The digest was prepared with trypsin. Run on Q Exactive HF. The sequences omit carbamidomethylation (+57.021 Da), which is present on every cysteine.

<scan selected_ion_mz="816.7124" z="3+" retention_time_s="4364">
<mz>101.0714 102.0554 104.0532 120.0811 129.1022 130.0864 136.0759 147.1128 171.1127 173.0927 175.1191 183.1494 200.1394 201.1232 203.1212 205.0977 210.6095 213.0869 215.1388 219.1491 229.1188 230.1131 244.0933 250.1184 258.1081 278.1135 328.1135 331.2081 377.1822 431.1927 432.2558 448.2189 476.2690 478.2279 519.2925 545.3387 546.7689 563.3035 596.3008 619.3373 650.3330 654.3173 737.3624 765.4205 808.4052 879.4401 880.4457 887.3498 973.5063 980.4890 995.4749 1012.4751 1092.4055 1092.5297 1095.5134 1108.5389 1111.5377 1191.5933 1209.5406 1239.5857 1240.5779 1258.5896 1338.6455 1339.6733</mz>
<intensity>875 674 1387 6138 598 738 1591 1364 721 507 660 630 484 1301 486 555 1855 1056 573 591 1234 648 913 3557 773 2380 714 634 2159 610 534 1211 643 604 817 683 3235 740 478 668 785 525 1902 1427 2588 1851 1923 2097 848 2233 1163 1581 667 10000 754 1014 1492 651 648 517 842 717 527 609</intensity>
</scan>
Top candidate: NYVALDFEQEMQTAASSSSLEK
Estimated confidence: confident
Formula: C104H162N26O40S
Calculated mass: 2447.1162 Da
Intensity explained: 52%
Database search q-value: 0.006
Measured neutral mass: 2447.115 Da
Order taken from the database: N1-Y2, L5-E10, S19-E21
Annotated peaks: 147.1128: y1, 476.2690: y4, 563.3035: y5, 650.3330: y6, 737.3624: y7, 808.4052: y8, 879.4401: y9, 980.4890: y10, 1108.5389: y11, 1239.5857: y12, 278.1135: b2, 377.1822: b3, 448.2189: b4, 1209.5406: b10, 129.1022: y1-H2O, 130.0864: y1-NH3, 431.1927: b4-NH3, 250.1184: a2, 171.1127: internal-VA, 173.0927: internal-TA, 201.1232: internal-SL, 229.1188: internal-LD, 230.1131: internal-QT, 258.1081: internal-EQ, 101.0714: imm Q, 102.0554: imm E, 104.0532: imm M, 120.0811: imm F, 136.0759: imm Y, 880.4457: y9 M+1